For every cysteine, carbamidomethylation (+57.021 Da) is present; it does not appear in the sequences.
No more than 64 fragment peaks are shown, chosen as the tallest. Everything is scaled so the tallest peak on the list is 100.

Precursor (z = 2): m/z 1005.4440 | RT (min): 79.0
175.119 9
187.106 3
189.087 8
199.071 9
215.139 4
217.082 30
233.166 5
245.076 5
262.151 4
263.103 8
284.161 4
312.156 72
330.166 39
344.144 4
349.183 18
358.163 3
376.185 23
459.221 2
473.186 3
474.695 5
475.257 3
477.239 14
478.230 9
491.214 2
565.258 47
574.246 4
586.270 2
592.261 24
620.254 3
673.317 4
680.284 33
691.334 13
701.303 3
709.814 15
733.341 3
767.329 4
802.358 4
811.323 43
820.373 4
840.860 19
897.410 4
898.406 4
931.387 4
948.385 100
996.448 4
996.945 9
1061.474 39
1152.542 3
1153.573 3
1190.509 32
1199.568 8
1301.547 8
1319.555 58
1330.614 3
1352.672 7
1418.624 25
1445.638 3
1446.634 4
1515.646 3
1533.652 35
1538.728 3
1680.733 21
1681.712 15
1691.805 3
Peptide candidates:
- DTLFDVEEIHMDSESSR: near certain, 99%
Mods: none
Elemental formula: C83H128N22O34S
Error: +2.5 ppm
Explained intensity: 93%
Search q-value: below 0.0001
Precursor neutral mass: 2008.873 Da
Stretches of unproven order: D1-T2
Explained peaks:
948.385,y(8)+
312.156,b(3)-H2O+
1319.555,y(11)+
565.258,y(5)+
811.323,y(7)+
330.166,b(3)+
1061.474,y(9)+
1533.652,y(13)+
680.284,y(6)+
1190.509,y(10)+
217.082,b(2)+
1418.624,y(12)+
592.261,b(5)+
376.185,LFD internal
1680.733,y(14)+
840.860,y(14)++
349.183,y(3)+
709.814,y(12)++
477.239,b(4)+
691.334,b(6)+
199.071,b(2)-H2O+
478.230,y(4)+
175.119,y(1)+
996.945,parent-H2O++ 13C
189.087,a(2)+
263.103,FD internal
1301.547,y(11)-H2O+
1199.568,b(10)+
474.695,y(8)++
673.317,b(6)-H2O+
767.329,y(13)++
820.373,b(7)+
574.246,b(5)-H2O+
262.151,y(2)+
344.144,DVE internal
215.139,TL internal
996.448,parent-H2O++
1446.634,b(12)+ 13C
802.358,b(7)-H2O+
897.410,y(15)++
473.186,DVEE internal
1445.638,b(12)+
358.163,VEE internal
701.303,y(12)-NH3++
1330.614,b(11)+
1515.646,y(13)-H2O+
475.257,LFDV internal
491.214,FDVE internal
459.221,b(4)-H2O+

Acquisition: The sample derives from Paracoccus denitrificans PD1222. Experimental condition: strain: PD1222; material: cells; time: mid-exponential phase; extract: SDS lysate, tryptic peptides (SP3). Cleavage enzyme: trypsin. The peptides were measured on Q Exactive.